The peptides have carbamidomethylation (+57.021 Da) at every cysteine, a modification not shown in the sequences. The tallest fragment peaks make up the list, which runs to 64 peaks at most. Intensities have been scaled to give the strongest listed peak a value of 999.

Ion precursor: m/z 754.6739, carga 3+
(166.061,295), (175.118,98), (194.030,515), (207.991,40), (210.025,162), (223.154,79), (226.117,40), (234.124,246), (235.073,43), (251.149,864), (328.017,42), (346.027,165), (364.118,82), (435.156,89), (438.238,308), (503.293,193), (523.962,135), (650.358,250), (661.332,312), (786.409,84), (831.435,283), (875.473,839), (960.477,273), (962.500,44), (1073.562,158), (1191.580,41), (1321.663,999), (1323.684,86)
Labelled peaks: y1 +R 175.118 | y4 +SLQ 503.293 | y5 +F 650.358 | y7 +PQ 875.473 | y7^2 438.238 | y8 +S 962.500 | y10 +DN 1191.580
Rank 1: (ac)-TDQQNNGAAEDNSPQFSLQR - 90%
Mods: acetylation on the N-terminus | Theoretical neutral mass: 2260.9945 Da | Precursor error: +2.4 ppm | Bonds covered: 6 of 19 | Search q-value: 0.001 | Protein match: Protein-export protein SecB (secB, A0A1X1A7B5) | Taxon: Pseudomonas putida | Measured neutral mass: 2261.000 Da

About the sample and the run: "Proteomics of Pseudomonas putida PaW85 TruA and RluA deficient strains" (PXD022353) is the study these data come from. Origin (species): Pseudomonas putida KT2440. Sample details: strain: PaW85 (KT2440 isogenic); material: whole cells; genotype: wild type; medium: M9 glucose + casamino acids; time: mid-log phase. The proteins had been digested by trypsin. Measurements were performed with LTQ Orbitrap XL as the instrument.